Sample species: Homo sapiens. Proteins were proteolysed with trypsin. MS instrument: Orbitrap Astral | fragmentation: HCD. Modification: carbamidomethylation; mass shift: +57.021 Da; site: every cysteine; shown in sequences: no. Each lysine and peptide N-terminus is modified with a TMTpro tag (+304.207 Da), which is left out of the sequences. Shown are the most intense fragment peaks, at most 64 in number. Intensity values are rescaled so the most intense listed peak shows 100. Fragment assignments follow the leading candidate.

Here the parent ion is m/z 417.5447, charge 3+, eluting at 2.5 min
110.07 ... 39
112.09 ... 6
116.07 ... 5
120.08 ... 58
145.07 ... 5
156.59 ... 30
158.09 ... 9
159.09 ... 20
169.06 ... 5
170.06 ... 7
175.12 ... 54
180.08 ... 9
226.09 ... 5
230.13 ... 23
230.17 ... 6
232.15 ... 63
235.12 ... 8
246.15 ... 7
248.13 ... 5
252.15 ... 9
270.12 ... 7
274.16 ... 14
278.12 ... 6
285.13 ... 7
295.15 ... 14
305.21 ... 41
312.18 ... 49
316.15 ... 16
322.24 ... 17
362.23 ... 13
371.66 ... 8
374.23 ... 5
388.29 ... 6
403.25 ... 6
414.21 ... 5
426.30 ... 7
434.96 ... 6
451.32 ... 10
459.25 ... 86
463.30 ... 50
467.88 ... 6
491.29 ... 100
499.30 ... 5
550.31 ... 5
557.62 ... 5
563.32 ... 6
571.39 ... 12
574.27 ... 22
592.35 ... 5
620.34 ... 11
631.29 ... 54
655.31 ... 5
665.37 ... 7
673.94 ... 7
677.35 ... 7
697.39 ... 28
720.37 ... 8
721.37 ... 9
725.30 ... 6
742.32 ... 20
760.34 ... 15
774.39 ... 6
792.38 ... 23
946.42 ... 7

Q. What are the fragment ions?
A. y1 175.12; y2 312.18; y2^2 156.59; y3 459.25; y3^2 230.13; y4 574.27; y5 631.29; y5^2 316.15; y6 760.34; b1 491.29; b2 620.34; b3 677.35; b4 792.38; y1-17 158.09; y2-17 295.15; y6-18 742.32; y6-18^2 371.66; a1 463.30; a2 592.35; int(FH) 285.13; immonium H 110.07; immonium R-17 112.09; immonium F 120.08; immonium W 159.09; tag ion 305.21

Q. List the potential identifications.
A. WEGDFHR - 99%

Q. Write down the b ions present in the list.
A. b1, b2, b3 and b4.

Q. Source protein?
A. Cysteine--tRNA ligase, cytoplasmic (CARS1, P49589), residues 219 to 225.

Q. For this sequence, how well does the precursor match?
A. Computed m/z 417.5461, giving -3.3 ppm error.

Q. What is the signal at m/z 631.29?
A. The identity of the m/z 631.29 peak is y5: the last 5 residues (GDFHR), charge 1+.